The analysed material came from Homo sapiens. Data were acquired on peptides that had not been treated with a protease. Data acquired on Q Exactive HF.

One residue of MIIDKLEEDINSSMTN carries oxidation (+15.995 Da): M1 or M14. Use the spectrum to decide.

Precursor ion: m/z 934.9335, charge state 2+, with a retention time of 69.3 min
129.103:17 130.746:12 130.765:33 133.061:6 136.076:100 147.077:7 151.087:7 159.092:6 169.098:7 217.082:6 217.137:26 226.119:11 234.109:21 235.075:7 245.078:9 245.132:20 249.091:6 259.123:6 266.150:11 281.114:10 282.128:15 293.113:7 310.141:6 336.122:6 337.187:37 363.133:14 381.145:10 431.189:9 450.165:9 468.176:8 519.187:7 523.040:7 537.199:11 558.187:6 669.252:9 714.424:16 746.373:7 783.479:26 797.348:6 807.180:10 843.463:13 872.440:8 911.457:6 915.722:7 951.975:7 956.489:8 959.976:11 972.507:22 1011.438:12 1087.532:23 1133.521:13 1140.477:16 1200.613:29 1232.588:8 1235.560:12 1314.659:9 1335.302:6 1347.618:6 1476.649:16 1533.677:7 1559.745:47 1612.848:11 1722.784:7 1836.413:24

The modification resides on M14; written in full, MIIDKLEEDINSSM[Oxidation]TN. The signal assigned to b(8)+ at 972.507, b(9)+ at 1087.532 and b(10)+ at 1200.613 is compatible with M14 and not with M1.

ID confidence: 99%
Labelled peaks: {"y(1)+": 133.061, "y(2)-NH3+": 217.082, "a(2)+": 217.137, "y(2)+": 234.109, "b(2)+": 245.132, "SM[Oxidation]T internal": 336.122, "y(3)-H2O+": 363.133, "y(3)+": 381.145, "y(4)-H2O+": 450.165, "y(4)+": 468.176, "y(5)-H2O+": 537.199, "y(6)+": 669.252, "b(6)+": 714.424, "b(7)+": 843.463, "b(8)+": 972.507, "b(9)+": 1087.532, "b(10)+": 1200.613, "b(11)+": 1314.659}